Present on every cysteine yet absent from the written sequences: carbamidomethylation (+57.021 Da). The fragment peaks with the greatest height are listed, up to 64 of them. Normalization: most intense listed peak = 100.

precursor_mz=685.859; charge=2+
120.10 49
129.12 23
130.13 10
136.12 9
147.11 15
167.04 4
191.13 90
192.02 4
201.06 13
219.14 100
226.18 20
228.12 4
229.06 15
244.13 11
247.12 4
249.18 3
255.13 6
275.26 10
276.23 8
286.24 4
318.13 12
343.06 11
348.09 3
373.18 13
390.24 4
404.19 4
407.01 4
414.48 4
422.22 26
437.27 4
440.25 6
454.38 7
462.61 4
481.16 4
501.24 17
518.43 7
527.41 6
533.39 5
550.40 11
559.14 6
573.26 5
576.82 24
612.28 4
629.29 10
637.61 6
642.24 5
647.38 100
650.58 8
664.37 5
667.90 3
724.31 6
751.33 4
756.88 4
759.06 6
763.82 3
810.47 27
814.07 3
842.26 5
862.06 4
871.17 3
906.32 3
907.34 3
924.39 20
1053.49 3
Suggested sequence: AFVENYPQFKK, 0.99
Molecular formula: C66H95N15O17
Bond coverage: 9 of 10
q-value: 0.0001
Stretches of unproven order: A1-F2
Peak assignments:
120.10 49 imm F
129.12 23 y1-18
130.13 10 ?
136.12 9 imm Y
147.11 15 y1
167.04 4 ?
191.13 90 a2
192.02 4 ?
201.06 13 b2-18
219.14 100 b2
226.18 20 ?
228.12 4 ?
229.06 15 ?
244.13 11 ?
247.12 4 ?
249.18 3 ?
255.13 6 ?
275.26 10 y2
276.23 8 ?
286.24 4 ?
318.13 12 b3
343.06 11 ?
348.09 3 ?
373.18 13 ?
390.24 4 ?
404.19 4 y3-18
407.01 4 ?
414.48 4 ?
422.22 26 y3
437.27 4 ?
440.25 6 ?
454.38 7 ?
462.61 4 ?
481.16 4 ?
501.24 17 ?
518.43 7 ?
527.41 6 y8^2
533.39 5 ?
550.40 11 y4
559.14 6 ?
573.26 5 ?
576.82 24 y9^2
612.28 4 ?
629.29 10 ?
637.61 6 ?
642.24 5 ?
647.38 100 y5
650.58 8 ?
664.37 5 ?
667.90 3 ?
724.31 6 b6
751.33 4 ?
756.88 4 ?
759.06 6 ?
763.82 3 ?
810.47 27 y6
814.07 3 ?
842.26 5 ?
862.06 4 ?
871.17 3 ?
906.32 3 ?
907.34 3 ?
924.39 20 y7
1053.49 3 y8

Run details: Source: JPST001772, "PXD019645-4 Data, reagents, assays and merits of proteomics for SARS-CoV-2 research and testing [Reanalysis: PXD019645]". Protein cleavage by trypsin. Measurements were performed with Orbitrap Fusion Lumos as the instrument. The fragment scans are low resolution (about ±0.5 m/z).